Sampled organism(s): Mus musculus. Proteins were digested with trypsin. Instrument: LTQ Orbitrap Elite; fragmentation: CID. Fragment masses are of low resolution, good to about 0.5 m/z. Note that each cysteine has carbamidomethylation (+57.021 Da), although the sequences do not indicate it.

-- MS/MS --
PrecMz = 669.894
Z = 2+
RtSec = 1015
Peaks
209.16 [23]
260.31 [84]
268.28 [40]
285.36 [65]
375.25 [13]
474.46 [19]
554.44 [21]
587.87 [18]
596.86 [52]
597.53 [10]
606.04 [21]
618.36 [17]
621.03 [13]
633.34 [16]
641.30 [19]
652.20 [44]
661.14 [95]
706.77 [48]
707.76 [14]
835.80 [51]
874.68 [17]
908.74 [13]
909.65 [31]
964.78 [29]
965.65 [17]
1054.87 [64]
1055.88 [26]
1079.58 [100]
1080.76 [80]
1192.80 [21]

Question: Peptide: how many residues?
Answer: 11 residues long.

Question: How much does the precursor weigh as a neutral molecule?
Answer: (m/z − 1.00728) × 2 = 1337.773 Da.

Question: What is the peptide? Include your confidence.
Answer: KRPPVKEEDLK (confidence 99%)

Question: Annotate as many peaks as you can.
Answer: y2 260.31 | b2-17 268.28 | b2 285.36 | y3 375.25 | y10^2 606.04 | y5 633.34 | precursor-18^2 661.14 | b6 706.77 | b6 iso1 707.76 | b7 835.80 | b8 964.78 | b8 iso1 965.65 | y9 1054.87 | y9 iso1 1055.88 | b9 1079.58 | b9 iso1 1080.76 | b10 1192.80

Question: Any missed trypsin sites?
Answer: Missed sites: 2, after K1 and K6.

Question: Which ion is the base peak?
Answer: Assignment for m/z 1079.58: b9, i.e. the first 9 residues (KRPPVKEED), charge 1+.

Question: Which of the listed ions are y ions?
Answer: y2, y3, y5, y9 and y10.